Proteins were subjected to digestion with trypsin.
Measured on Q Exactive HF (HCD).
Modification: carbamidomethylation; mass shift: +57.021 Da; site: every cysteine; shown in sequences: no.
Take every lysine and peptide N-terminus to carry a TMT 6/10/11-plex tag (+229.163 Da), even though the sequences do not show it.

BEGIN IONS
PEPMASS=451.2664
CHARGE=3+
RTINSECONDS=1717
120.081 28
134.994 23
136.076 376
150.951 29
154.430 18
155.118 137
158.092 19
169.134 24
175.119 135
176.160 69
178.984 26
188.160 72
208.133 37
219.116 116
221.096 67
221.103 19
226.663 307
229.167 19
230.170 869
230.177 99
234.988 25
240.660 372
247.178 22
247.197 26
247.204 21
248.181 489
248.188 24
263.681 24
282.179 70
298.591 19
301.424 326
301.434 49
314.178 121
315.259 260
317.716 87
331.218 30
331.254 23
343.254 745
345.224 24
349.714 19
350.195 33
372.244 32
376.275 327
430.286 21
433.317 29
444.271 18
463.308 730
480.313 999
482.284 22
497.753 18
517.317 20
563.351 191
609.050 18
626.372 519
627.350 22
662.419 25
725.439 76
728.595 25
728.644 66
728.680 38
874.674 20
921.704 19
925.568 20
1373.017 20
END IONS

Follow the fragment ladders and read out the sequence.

With m/z 451.2664 and charge 3+, the precursor has a neutral mass of 1350.777 Da.

Start at 19.018 (water plus a proton) and follow the y series from the C-terminus:
y1 376.275: +357.257 = K(+229.16)
y2 463.308: +87.033 = S
y3 626.372: +163.064 = Y
y4 725.439: +99.067 = V
From the final y ion to the full peptide (MH+): 626.35 = a stretch that the mass alone does not identify

b-ion series, N-terminus onward, starting at 1.007 (a proton):
b1 343.254: +342.247 = L/I with the terminal +229.16
b2 480.313: +137.059 = H
b3 627.350: +147.037 = M(+15.99)

The sequence assigned to this spectrum is IHM[+15.9949]VYSK, and its computed mass is 1350.774 Da. These steps cannot tell L from I.

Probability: 99%
Matched peaks: 136.076 is immonium Y; 230.170 is tag ion; 240.660 is b2²⁺; 314.178 is b3²⁺; 315.259 is a1; 343.254 is b1; 376.275 is y1; 463.308 is y2; 480.313 is b2; 563.351 is b3-CH4SO; 626.372 is y3; 627.350 is b3; 662.419 is b4-CH4SO; 725.439 is y4